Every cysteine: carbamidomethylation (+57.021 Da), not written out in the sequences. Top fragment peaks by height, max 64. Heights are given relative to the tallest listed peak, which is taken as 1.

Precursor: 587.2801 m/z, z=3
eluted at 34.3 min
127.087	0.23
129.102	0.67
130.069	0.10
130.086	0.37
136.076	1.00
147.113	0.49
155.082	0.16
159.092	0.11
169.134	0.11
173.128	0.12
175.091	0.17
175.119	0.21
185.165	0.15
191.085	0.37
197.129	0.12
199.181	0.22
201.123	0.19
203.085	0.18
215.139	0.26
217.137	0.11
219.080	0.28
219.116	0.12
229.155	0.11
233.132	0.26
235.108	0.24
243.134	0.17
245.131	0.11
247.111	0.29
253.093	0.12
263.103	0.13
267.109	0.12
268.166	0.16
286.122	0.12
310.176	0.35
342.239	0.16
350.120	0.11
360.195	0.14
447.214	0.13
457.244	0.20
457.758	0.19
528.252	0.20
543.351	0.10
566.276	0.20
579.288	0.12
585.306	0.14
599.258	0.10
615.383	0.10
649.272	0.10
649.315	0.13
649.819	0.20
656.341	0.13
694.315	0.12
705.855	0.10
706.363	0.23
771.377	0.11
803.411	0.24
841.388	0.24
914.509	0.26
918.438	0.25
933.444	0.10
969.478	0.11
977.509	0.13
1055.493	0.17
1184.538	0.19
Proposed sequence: M[+15.9949]AMLLEHDFAQFYK
Assignment confidence: 0.95
Could also be: MAM[+15.9949]LLEHDFAQFYK 0.05
Too few site-determining ions to place the modification firmly.
Modifications: oxidation on M1
Chemical formula: C81H118N18O22S2
Theoretical neutral mass: 1758.8109 Da
Precursor mass error: +4.3 ppm
Share of listed intensity explained: 47%
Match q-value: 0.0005
Protein match: Rubrerythrin diiron-binding domain-containing protein (COPRO5265_1139, B5Y9K0)
Protein positions: 98-111
Order not shown by the fragments: M1-A2
What each peak is, assuming the first:
129.102: y1-H2O+
130.086: y1-NH3+
136.076: immonium Y
147.113: y1+
155.082: b2-CH4SO+
191.085: a2+
219.080: b2+
286.122: b3-CH4SO+
310.176: y2+
350.120: b3+
457.244: y3+
528.252: y8++
585.306: y4+
649.315: y10++
649.819: y10++ isotope
656.341: y5+
705.855: y11++
771.377: y12++
803.411: y6+
918.438: y7+
1055.493: y8+
1184.538: y9+

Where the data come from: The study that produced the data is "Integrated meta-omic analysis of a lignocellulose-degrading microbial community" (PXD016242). Sample details: organism: SEM1b microbial consortium (Ruminiclostridium thermocellum, Coprothermobacter proteolyticus, Methanothermobacter thermautotrophicus and others); material: cells from culture; medium: spruce cellulose medium; time: 13 h. Peptides were produced with trypsin as the protease. Instrument and fragmentation method: Q Exactive, HCD.